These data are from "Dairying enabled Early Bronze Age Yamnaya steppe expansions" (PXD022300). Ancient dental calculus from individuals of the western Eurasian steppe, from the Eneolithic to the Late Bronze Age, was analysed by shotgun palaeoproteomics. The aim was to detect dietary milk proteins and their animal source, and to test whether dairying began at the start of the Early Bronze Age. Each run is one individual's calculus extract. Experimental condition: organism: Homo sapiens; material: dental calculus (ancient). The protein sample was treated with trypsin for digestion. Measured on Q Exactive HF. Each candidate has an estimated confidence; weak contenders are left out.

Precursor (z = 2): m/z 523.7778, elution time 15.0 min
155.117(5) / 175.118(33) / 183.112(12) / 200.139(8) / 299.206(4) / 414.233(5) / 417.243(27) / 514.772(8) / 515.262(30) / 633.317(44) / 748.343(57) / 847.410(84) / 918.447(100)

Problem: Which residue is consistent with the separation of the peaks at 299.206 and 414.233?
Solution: The gap is 115.027, which matches aspartate (D), residue mass 115.027.

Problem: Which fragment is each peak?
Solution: 175.118 = y1; 417.243 = y3; 633.317 = y5; 748.343 = y6; 847.410 = y7; 918.447 = y8; 200.139 = b2; 299.206 = b3; 414.233 = b4; 183.112 = b2-NH3; 514.772 = prec-H2O²⁺; 515.262 = prec-NH3²⁺

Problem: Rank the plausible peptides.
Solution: KAVDTDLER (secure, 99%)

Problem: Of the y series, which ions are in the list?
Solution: y1, y3, y5, y6, y7 and y8.